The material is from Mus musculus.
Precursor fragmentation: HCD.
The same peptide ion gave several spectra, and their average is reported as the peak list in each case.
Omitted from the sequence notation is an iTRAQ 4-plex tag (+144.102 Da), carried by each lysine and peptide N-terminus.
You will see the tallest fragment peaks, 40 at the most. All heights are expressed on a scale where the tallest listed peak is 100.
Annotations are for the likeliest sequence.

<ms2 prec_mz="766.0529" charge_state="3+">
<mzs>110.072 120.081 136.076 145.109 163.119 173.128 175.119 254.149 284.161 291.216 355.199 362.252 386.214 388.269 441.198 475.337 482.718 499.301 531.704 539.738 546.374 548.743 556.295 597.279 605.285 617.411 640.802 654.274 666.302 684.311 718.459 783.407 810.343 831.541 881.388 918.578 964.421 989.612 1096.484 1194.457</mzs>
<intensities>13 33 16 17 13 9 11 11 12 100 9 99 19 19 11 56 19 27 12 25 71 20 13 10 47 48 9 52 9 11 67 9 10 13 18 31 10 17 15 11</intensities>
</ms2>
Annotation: 145.109 tag ion, 291.216 y1, 362.252 y2, 386.214 b3-H3PO4, 475.337 y3, 499.301 b4-H3PO4, 546.374 y4, 597.279 b4, 617.411 y5, 666.302 b5-H3PO4, 718.459 y6, 831.541 y7, 881.388 b8-H3PO4, 918.578 y8, 989.612 y9, 1096.484 b10-H3PO4, 1194.457 b10
What it could be:
* S[Phospho]ATIS[Phospho]GSATNLASLTAALAK (long shot, 35%)
* S[Phospho]ATISGS[Phospho]ATNLASLTAALAK (long shot, 25%)
* SAT[Phospho]ISGS[Phospho]ATNLASLTAALAK (long shot, 20%)
* SAT[Phospho]IS[Phospho]GSATNLASLTAALAK (long shot, 15%)
Same sequence; the site is what is uncertain.